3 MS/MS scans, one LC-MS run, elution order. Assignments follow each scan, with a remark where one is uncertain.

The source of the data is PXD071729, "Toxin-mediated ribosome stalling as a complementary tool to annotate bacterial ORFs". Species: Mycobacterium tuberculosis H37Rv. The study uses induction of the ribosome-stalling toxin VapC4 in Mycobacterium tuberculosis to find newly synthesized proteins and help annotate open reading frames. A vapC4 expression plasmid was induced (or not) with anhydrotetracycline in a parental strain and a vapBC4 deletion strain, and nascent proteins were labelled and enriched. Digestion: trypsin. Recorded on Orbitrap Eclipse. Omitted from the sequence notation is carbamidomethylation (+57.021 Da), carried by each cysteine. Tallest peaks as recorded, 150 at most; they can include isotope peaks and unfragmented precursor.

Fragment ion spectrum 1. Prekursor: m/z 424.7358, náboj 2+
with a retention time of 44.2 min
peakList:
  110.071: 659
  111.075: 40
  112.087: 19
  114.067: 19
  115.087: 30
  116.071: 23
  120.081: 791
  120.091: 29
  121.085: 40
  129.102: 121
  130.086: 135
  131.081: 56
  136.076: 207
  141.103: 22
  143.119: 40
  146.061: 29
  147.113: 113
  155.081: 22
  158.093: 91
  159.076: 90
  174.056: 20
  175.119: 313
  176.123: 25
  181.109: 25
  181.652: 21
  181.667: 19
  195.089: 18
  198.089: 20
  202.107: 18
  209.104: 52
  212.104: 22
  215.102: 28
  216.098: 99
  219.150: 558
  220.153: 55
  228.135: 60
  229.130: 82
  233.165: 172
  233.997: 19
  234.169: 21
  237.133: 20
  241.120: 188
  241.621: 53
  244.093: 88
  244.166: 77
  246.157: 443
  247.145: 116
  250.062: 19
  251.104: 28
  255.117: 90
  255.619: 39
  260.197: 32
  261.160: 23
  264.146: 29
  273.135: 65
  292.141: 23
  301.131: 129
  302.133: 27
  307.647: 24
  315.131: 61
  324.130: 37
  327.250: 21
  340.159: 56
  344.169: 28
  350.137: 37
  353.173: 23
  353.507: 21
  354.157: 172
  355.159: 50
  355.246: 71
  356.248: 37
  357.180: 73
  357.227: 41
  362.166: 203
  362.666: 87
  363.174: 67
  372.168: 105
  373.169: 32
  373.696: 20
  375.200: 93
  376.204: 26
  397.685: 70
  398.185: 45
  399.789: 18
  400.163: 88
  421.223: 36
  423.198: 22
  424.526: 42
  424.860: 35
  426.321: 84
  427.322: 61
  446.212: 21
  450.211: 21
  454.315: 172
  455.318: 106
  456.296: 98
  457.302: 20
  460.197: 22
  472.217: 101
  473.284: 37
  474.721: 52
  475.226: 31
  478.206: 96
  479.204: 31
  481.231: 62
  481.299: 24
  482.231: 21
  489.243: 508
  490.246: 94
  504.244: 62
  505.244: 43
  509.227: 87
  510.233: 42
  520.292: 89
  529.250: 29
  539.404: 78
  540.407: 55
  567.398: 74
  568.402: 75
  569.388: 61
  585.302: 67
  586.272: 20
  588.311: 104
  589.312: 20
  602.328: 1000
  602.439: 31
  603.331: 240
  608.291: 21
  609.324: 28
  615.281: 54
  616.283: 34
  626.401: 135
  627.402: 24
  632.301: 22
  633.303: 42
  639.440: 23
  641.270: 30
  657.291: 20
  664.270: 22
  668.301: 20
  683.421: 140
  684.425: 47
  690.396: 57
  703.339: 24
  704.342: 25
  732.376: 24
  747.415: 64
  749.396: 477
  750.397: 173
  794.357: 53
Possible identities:
* VFINEAR - probable
Backbone bonds with an ion: 6 of 6
Order taken from the database: none
Ion assignments: immonium R-NH3 at 112.087; immonium F at 120.081; immonium F iso1 at 121.085; y1-NH3 at 158.093; y1 at 175.119; y1 iso1 at 176.123; NE-CO internal at 216.098; a2 at 219.150; a2 iso1 at 220.153; IN internal at 228.135; y2-NH3 at 229.130; FI-CO internal at 233.165; FI-CO internal iso1 at 234.169; NE internal at 244.093; y2 at 246.157; b2 at 247.145; FI internal at 261.160; NEA internal at 315.131; INE internal at 357.180; y3 at 375.200; y3 iso1 at 376.204; y4-NH3 at 472.217; y4 at 489.243; y4 iso1 at 490.246; FINE internal at 504.244; FINE internal iso1 at 505.244; b5-H2O at 585.302; y5 at 602.328; y5 iso1 at 603.331; y6-NH3 at 732.376; y6 at 749.396; y6 iso1 at 750.397
Apparently also in the isolation window: HYAHVDAPGHADYIK, charge 4, m/z 424.21; its peaks: y1 at 147.113; y2 at 260.197; b2 at 301.131; b3 at 372.168; b4 at 509.227; y5 at 609.324; b7 at 794.357

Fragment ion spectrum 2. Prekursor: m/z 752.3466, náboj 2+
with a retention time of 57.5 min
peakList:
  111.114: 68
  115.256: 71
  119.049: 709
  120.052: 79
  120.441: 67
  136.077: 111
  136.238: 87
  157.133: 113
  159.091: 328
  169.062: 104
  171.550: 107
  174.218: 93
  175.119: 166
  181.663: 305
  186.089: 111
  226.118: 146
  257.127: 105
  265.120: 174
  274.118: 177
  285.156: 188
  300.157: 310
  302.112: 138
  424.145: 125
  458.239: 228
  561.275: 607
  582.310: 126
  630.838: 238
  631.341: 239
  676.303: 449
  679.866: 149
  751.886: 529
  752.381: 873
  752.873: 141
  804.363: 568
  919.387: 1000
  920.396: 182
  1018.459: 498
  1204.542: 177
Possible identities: no peptide assigned

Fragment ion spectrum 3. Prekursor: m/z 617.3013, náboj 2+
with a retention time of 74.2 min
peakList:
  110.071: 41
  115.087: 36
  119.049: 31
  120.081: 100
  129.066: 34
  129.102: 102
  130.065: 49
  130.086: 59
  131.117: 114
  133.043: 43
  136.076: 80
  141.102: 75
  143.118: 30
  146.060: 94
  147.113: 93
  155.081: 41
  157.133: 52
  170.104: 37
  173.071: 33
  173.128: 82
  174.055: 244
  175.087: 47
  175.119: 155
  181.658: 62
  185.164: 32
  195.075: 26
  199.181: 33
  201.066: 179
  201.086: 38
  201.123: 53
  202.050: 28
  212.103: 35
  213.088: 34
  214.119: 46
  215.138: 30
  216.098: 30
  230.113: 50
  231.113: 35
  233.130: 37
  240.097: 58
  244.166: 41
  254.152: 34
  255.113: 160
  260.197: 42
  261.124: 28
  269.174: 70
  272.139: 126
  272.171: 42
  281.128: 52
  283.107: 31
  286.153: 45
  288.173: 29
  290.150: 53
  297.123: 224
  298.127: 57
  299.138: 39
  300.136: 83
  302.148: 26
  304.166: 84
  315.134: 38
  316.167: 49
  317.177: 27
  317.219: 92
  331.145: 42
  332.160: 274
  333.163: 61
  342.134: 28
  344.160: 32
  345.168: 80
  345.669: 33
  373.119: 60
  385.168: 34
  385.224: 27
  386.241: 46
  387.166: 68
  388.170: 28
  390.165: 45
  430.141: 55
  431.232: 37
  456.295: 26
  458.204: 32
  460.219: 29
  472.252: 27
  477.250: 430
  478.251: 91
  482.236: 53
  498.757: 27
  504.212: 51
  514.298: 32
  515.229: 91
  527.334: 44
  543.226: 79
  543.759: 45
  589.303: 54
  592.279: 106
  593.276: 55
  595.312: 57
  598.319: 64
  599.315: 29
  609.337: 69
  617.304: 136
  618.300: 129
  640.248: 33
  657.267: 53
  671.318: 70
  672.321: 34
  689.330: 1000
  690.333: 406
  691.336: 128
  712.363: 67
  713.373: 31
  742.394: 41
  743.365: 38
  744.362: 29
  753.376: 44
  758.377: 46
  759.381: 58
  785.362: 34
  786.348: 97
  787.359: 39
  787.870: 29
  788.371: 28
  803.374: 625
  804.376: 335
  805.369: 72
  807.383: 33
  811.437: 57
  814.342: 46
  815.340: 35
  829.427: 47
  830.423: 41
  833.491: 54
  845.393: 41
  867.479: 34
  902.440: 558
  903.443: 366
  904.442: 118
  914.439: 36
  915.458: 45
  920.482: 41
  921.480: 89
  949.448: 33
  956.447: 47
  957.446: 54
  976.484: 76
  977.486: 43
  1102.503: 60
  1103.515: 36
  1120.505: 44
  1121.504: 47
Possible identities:
* EQFAYLSYGR - favoured
Ion assignments: immonium F at 120.081; immonium Y at 136.076; y1 at 175.119; a2 at 230.113; b2-H2O at 240.097; b3-H2O at 387.166; b3-H2O iso1 at 388.170; b4-H2O at 458.204; y4 at 482.236; y5 at 595.312; y6 at 758.377; y7 at 829.427; y7 iso1 at 830.423; y8 at 976.484; y8 iso1 at 977.486